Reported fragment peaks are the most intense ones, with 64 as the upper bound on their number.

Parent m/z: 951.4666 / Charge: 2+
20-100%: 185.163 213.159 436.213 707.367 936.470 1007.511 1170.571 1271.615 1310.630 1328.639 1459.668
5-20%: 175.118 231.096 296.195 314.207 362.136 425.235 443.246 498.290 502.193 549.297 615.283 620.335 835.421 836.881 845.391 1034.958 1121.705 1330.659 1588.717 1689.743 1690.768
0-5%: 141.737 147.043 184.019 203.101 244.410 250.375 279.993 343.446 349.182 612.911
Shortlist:
* LVTEMGTYATQSALSSSR (0.99)
Modifications: none | Elemental formula: C79H132N22O30S | Calculated mass: 1900.9200 Da | Bond coverage: 15 of 17 | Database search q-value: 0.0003 | Protein match: Coatomer subunit beta (COPB1, P53618) | Protein's organism: Homo sapiens | Measured neutral mass: 1900.919 Da
Annotated peaks: 1007.511: y10, 1328.639: y13, 1170.571: y11, 936.470: y9, 1459.668: y14, 1271.615: y12, 436.213: y4, 707.367: y7, 213.159: b2, 1310.630: y13-H2O, 185.163: a2, 231.096: int TE, 835.421: y8, 296.195: b3-H2O, 443.246: b4, 362.136: int TEM, 1588.717: y15, 425.235: b4-H2O, 620.335: y6, 549.297: y5, 314.207: b3, 845.391: y16 2+, 175.118: y1, 836.881: y16-NH3 2+, 203.101: int TE-CO, 349.182: y3

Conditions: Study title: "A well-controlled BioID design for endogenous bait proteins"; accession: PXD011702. The biological material was derived from Homo sapiens. Sample conditions: strain: HCT116; material: cells; treatment: doxorubicin and biotin; dose: doxorubicin 1 µM; biotin 50 µM; time: 24 h; medium: McCoy's 5A with dialyzed FBS; extract: streptavidin enrichment of biotinylated proteins. The protease used was trypsin. Spectra were acquired on Q Exactive. Peaks come from MaxQuant's processed lists, in which most multiply charged fragments are given as 1+.